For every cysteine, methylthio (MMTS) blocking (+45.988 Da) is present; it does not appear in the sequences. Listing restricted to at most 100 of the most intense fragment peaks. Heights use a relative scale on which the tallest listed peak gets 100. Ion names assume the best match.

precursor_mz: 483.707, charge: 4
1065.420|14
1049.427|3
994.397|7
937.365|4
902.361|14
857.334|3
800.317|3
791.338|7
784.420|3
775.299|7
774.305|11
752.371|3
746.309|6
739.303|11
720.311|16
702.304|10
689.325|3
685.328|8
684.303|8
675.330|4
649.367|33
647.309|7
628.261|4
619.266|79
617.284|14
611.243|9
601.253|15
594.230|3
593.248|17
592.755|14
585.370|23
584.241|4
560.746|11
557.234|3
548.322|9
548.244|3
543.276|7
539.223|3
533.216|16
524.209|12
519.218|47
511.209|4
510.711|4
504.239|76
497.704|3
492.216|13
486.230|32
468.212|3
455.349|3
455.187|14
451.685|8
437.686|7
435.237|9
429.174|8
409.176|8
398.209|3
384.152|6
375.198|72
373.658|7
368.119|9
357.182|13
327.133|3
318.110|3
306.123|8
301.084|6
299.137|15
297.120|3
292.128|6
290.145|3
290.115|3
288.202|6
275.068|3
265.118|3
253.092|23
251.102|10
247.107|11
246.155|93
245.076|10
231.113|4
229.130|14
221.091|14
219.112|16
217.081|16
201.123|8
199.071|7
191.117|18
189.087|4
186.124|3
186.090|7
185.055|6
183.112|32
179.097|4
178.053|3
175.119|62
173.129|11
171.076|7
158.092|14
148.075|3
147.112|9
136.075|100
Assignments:
175.119 y1 +R
246.155 y2 +A
375.198 y3 +E
504.239 y4 +E
619.266 y5 +D
720.311 y6 +T
253.092 b2 +HD
368.119 b3 +D
611.243 b5 +KD
306.123 b5++
774.305 b6 +Y
937.365 b7 +Y
994.397 b8 +G
1065.420 b9 +A
533.216 b9++
158.092 y1-NH3
229.130 y2-NH3
179.097 y3-H2O++
486.230 y4-H2O
601.253 y5-H2O
702.304 y6-H2O
297.120 b5-H2O++
524.209 b9-H2O++
746.309 a6
189.087 internal-TD-CO
191.117 internal-AF-CO
199.071 internal-TD-H2O
217.081 internal-TD
219.112 internal-AF
221.091 internal-YG
245.076 internal-DE
292.128 internal-YGA
299.137 internal-YY-CO
327.133 internal-YY
384.152 internal-YYG
136.075 Imm-Y
Suggested sequence: HDDKDYYGAFTDEEAR
Reliability: 99%
Formula: C83H114N22O32
Calculated mass: 1930.7969 Da
Explained intensity: 61%
Bonds covered: 13 of 15
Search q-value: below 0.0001
Measured neutral mass: 1930.799 Da

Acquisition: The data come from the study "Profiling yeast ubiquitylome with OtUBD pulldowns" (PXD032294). The analysed material came from Saccharomyces cerevisiae. Recorded for this sample: material: whole cell lysate, affinity pulldown eluate; medium: YPD; time: mid-exponential phase. The protease here was trypsin. Instrument | Q Exactive.